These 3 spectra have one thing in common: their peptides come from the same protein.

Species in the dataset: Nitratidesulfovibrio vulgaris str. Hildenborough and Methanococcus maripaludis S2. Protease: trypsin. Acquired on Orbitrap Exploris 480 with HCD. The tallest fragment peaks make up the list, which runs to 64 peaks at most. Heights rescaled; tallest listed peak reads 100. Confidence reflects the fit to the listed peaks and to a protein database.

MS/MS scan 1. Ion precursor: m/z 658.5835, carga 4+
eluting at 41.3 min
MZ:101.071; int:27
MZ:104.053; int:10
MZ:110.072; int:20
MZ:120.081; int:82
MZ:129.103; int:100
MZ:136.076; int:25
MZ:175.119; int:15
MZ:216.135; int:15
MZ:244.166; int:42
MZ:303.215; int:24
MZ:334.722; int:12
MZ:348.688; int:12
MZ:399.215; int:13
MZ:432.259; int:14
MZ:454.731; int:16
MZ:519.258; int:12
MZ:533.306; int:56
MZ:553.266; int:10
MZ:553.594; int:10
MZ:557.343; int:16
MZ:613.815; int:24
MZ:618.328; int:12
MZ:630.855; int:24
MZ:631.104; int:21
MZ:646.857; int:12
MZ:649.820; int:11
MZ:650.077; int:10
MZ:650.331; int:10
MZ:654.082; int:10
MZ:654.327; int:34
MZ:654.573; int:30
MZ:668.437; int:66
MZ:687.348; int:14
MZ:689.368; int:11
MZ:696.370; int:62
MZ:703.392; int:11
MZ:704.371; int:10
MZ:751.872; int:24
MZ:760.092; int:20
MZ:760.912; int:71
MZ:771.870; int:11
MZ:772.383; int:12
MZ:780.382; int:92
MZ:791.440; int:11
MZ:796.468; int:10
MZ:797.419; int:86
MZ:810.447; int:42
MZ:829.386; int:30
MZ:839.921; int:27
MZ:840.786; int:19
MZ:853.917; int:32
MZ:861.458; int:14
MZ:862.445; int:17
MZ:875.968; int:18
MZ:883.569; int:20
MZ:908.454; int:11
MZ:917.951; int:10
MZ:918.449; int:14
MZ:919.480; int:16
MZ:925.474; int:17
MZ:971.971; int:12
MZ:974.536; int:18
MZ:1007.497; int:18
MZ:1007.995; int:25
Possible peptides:
- KAGDFVATAIHDFEGFQTYTEKR | very high
Fragment assignments: 175.12: y1, 303.22: y2, 432.26: y3, 533.31: y4, 696.37: y5, 348.69: y5++, 797.42: y6, 399.22: y6++, 925.47: y7, 829.39: y13++, 553.27: y13+++, 971.97: y16++, 1007.50: y17++, 519.26: b5, 618.33: b6, 689.37: b7, 861.46: b9, 974.54: b10, 613.82: b12++, 687.35: b13++, 751.87: b14++, 780.38: b15++, 853.92: b16++, 917.95: b17++, 908.45: y7-NH3, 454.73: y7-NH3++, 771.87: b15-NH3++, 654.08: prec-H2O++++, 654.33: prec-NH3++++, 101.07: imm(Q), 110.07: imm(H), 120.08: imm(F), 136.08: imm(Y), 654.57: prec-NH3++++ 13C, 918.45: b17++ 13C, 1008.00: y17++ 13C

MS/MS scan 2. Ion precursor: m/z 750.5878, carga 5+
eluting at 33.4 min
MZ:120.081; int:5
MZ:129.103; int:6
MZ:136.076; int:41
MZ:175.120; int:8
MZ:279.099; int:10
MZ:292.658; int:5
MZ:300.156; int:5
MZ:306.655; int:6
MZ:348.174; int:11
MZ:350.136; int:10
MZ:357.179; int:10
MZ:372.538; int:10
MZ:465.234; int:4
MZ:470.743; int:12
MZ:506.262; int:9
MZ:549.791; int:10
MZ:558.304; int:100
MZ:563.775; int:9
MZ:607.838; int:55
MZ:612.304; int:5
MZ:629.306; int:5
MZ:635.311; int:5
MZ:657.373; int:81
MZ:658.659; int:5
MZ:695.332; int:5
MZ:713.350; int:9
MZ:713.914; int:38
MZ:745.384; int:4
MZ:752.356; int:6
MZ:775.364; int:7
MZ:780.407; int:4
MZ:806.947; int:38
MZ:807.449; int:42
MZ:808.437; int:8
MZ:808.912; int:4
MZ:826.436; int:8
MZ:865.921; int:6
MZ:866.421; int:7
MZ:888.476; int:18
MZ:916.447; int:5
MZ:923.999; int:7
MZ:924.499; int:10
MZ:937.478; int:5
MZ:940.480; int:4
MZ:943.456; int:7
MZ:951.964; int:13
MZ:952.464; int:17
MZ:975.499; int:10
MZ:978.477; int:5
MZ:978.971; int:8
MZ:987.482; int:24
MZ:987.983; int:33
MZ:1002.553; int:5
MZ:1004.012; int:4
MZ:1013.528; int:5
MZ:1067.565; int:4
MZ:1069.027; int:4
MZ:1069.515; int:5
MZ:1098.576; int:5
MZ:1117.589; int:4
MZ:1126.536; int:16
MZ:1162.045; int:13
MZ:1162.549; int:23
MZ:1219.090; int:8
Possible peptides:
- RGHNFTLNADFDKVDTAAYDALVVPGGRAPEYIR | very high
Fragment assignments: 175.12: y1, 558.30: y10++, 372.54: y10+++, 607.84: y11++, 657.37: y12++, 713.91: y13++, 806.95: y15++, 888.48: y16++, 924.00: y17++, 465.23: b4, 612.30: b5, 306.66: b5++, 713.35: b6, 357.18: b6++, 826.44: b7, 940.48: b8, 470.74: b8++, 506.26: b9++, 1126.54: b10, 563.78: b10++, 865.92: b15++, 916.45: b16++, 951.96: b17++, 987.48: b18++, 658.66: b18+++, 1162.05: b21++, 1098.58: y10-NH3, 549.79: y10-NH3++, 348.17: b6-H2O++, 943.46: b17-NH3++, 978.48: b18-H2O++, 978.97: b18-NH3++, 279.10: int(YD), 300.16: int(DAL), 350.14: int(AYD), 120.08: imm(F), 136.08: imm(Y), 807.45: y15++ 13C, 866.42: b15++ 13C, 924.50: y17++ 13C, 952.46: b17++ 13C, 987.98: b18++ 13C, 1162.55: b21++ 13C

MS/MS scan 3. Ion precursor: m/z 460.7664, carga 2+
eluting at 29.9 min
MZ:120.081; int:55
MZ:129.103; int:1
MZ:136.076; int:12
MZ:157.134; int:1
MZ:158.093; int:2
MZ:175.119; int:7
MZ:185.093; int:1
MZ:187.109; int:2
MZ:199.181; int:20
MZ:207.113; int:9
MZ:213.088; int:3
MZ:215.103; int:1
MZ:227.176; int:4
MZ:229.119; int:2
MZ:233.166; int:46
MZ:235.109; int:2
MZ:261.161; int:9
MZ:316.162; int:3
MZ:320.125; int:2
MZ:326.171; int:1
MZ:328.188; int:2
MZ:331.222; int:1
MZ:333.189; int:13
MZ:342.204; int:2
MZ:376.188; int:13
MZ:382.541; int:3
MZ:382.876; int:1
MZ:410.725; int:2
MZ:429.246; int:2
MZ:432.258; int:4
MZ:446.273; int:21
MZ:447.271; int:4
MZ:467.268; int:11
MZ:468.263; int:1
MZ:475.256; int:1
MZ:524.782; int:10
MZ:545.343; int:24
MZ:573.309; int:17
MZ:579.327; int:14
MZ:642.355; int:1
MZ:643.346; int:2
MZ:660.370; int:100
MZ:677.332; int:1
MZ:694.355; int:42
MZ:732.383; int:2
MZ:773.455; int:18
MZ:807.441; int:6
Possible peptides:
- FLDVLGTR | very high
Fragment assignments: 175.12: y1, 333.19: y3, 446.27: y4, 545.34: y5, 660.37: y6, 773.46: y7, 261.16: b2, 376.19: b3, 475.26: b4, 158.09: y1-NH3, 316.16: y3-NH3, 429.25: y4-NH3, 642.36: y6-H2O, 643.35: y6-NH3, 233.17: a2, 187.11: int(DV-CO), 215.10: int(DV), 229.12: int(LD), 328.19: int(LDV), 120.08: imm(F)

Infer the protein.
ThiJ/PfpI family protein (DVU_0995, Q72DD4, Nitratidesulfovibrio vulgaris).

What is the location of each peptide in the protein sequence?
KAGDFVATAIHDFEGFQTYTEKR (41-63), RGHNFTLNADFDKVDTAAYDALVVPGGRAPEYIR (63-96), FLDVLGTR (185-192).

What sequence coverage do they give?
Of the 195 residues in the protein, the peptides cover 64, or 33%.